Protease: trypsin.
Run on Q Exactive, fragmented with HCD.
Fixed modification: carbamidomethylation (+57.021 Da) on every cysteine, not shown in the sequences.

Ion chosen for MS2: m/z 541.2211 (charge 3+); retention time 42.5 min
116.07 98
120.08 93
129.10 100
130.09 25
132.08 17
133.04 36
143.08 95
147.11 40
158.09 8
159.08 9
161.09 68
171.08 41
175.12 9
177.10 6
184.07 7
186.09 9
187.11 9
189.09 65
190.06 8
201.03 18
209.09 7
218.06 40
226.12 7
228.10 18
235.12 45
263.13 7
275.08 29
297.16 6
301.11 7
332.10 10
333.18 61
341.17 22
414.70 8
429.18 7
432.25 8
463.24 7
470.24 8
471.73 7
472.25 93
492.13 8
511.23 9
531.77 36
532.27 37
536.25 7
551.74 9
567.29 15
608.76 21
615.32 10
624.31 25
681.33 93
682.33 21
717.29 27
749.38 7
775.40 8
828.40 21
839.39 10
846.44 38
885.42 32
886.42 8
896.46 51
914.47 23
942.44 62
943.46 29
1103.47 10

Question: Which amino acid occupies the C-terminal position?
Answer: Lysine, symbol K.

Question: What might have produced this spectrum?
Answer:
1) STGCNCGGFGGPHGEK (99%)

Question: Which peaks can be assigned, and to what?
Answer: 120.08 is Imm-F, 129.10 is y1-18, 130.09 is y1-17, 133.04 is Imm-C(cam), 147.11 is y1, 159.08 is TG internal, 161.09 is a2, 171.08 is b2-18, 189.09 is b2, 190.06 is GC-28 internal, 218.06 is GC internal, 228.10 is b3-18, 235.12 is PH internal, 275.08 is CN internal, 332.10 is GCN internal, 333.18 is y3, 341.17 is y7^2, 414.70 is y8^2, 470.24 is y4, 471.73 is y10^2, 492.13 is GCNC internal, 551.74 is y11^2, 567.29 is y5, 608.76 is y12^2, 624.31 is y6, 681.33 is y7, 717.29 is y14^2, 828.40 is y8, 885.42 is y9, 942.44 is y10

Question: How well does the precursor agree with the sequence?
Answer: +0.3 ppm, based on a calculated m/z of 541.2209.

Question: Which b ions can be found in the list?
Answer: b2.

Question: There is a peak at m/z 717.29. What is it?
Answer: At m/z 717.29: y14^2, corresponding to the last 14 residues (GCNCGGFGGPHGEK), charge 2+.

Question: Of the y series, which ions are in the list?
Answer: y1, y3, y4, y5, y6, y7, y8, y9, y10, y11, y12 and y14.